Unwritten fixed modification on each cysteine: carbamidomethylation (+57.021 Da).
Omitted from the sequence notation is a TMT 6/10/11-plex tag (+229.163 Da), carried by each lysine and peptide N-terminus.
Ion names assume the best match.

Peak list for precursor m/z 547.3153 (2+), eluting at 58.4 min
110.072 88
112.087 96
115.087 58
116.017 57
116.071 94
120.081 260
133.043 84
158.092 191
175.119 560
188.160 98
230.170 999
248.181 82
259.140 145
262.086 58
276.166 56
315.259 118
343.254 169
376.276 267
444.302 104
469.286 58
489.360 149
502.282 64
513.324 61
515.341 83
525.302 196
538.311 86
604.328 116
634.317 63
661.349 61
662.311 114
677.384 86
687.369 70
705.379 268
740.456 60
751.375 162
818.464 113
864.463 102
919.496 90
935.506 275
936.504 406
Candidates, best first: unassigned
Neutral mass: 1092.616 Da

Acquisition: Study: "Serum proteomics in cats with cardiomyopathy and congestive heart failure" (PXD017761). The sample originates from Felis catus. The sample: material: serum. The protease used was trypsin. The spectra were recorded on Q Exactive.